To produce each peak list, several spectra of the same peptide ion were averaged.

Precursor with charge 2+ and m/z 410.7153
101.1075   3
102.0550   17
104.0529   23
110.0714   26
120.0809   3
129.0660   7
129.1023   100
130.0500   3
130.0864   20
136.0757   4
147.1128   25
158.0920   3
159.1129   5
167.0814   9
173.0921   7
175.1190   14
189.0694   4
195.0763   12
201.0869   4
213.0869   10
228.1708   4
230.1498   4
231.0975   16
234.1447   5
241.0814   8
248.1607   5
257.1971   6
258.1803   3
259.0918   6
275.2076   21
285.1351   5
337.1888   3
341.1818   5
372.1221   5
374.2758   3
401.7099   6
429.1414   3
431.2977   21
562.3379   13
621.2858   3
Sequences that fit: {"EEMGVKK": "99%"}
Chemical formula: C34H61N9O12S
Theoretical neutral mass: 819.4160 Da
Backbone bonds with an ion: 5 of 6
Species: Escherichia coli
Order not shown by the fragments: none
Fragment annotation:
101.1075   3 = immonium K
102.0550   17 = a1
104.0529   23 = immonium M
110.0714   26 = unknown
120.0809   3 = unknown
129.0660   7 = unknown
129.1023   100 = y1-H2O
130.0500   3 = unknown
130.0864   20 = y1-NH3
136.0757   4 = unknown
147.1128   25 = y1
158.0920   3 = unknown
159.1129   5 = unknown
167.0814   9 = unknown
173.0921   7 = unknown
175.1190   14 = unknown
189.0694   4 = int. MG
195.0763   12 = unknown
201.0869   4 = unknown
213.0869   10 = unknown
228.1708   4 = int. VK
230.1498   4 = unknown
231.0975   16 = a2
234.1447   5 = unknown
241.0814   8 = b2-H2O
248.1607   5 = unknown
257.1971   6 = y2-H2O
258.1803   3 = y2-NH3
259.0918   6 = b2
275.2076   21 = y2
285.1351   5 = unknown
337.1888   3 = y6-H2O^2+
341.1818   5 = unknown
372.1221   5 = b3-H2O
374.2758   3 = y3
401.7099   6 = prec-H2O^2+
429.1414   3 = b4-H2O
431.2977   21 = y4
562.3379   13 = y5
621.2858   3 = unknown

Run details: Sample source (organism): Escherichia coli. Ion dissociation was performed by HCD.